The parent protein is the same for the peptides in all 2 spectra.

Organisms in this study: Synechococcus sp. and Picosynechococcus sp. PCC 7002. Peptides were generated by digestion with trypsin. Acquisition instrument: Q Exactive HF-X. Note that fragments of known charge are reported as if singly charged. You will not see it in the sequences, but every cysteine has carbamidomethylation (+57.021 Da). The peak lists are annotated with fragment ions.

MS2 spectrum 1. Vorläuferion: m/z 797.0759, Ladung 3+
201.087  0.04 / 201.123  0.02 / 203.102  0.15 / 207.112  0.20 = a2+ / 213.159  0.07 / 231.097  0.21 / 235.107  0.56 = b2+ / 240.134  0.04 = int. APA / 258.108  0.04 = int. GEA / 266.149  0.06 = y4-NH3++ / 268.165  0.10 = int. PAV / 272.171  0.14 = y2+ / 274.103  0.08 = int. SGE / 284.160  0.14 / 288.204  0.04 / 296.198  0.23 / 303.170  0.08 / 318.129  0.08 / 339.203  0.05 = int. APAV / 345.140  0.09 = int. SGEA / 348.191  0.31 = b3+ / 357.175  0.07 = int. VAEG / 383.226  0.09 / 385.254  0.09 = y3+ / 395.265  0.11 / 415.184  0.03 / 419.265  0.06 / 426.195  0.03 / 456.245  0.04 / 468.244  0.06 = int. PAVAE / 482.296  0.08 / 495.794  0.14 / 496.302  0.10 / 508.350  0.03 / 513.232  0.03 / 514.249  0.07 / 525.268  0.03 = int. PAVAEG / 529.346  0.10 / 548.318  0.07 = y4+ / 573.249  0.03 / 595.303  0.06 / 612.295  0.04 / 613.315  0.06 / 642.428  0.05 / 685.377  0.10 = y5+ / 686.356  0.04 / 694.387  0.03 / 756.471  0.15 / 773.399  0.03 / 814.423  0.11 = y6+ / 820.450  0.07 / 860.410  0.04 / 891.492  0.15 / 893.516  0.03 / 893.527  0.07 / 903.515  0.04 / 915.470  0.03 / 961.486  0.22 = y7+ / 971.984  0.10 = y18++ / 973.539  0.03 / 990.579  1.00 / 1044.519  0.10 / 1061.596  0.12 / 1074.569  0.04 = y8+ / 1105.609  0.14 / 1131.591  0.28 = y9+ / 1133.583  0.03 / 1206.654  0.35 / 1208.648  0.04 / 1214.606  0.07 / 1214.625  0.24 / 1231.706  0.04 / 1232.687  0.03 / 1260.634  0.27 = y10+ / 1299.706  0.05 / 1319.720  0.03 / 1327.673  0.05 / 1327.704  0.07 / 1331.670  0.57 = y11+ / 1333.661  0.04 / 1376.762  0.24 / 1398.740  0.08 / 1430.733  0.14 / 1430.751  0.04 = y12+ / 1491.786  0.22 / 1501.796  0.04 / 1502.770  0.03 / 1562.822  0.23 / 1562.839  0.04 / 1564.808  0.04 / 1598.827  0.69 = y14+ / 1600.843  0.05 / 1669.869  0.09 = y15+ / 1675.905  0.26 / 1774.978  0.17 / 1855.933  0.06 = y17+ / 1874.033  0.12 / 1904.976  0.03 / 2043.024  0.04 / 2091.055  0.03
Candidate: YALVSGEAPAVAEGIFEHYLPR
Estimated confidence: 99%

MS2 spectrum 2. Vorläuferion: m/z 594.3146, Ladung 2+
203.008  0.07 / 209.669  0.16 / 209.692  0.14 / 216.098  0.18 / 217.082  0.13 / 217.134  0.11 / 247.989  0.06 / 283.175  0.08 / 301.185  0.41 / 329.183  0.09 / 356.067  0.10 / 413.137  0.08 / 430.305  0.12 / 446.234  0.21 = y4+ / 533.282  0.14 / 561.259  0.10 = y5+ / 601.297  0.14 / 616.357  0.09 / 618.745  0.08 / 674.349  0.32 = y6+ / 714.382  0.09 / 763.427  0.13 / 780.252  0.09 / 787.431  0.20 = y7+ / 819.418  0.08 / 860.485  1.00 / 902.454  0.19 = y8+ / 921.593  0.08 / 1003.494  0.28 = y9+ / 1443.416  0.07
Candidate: ALTDLLDVGDR
Estimated confidence: 99%

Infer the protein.
Glycine--tRNA ligase beta subunit (glyS, B1XK79, Picosynechococcus sp.).

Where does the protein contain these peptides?
YALVSGEAPAVAEGIFEHYLPR (421-442), ALTDLLDVGDR (567-577).

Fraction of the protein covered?
The peptides cover 33 of the 713 residues, i.e. 5%.